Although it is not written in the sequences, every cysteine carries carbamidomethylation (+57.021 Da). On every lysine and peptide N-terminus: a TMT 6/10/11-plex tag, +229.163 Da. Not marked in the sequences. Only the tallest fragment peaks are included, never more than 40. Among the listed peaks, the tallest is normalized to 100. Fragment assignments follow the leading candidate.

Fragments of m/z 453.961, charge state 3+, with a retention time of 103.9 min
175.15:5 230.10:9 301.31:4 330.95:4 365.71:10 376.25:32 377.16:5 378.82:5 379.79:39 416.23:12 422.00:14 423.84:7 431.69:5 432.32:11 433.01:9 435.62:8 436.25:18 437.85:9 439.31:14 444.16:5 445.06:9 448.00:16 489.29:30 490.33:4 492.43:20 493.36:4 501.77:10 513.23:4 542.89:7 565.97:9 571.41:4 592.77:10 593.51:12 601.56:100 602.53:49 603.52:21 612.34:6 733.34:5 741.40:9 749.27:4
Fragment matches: 376.25 [y1], 377.16 [y1 iso1], 379.79 [b5^2], 416.23 [y5^2], 436.25 [b6^2], 444.16 [y6^2], 448.00 [p-18^3], 489.29 [y2], 490.33 [y2 iso1], 513.23 [b3-17], 612.34 [b4-17]
Likeliest peptide: RSGVELLK
Certainty: 0.99
Mods: only the fixed ones
Molecular formula: C55[13C]8H112N14[15N]2O16
Matched intensity: 31%
Cleavages seen: 5 of 7
Organism: Rattus norvegicus
Observed mass: 1358.861 Da

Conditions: Taxon: Rattus norvegicus. The sample: strain: Han Wistar (RjHan:WI); time: 12 weeks on diet; diet: CDAA and CSAA animals mixed in one TMT plex. Cleavage enzyme: trypsin. Acquisition: CID on Orbitrap Fusion Lumos. Expect fragment mass errors of up to 0.5 m/z.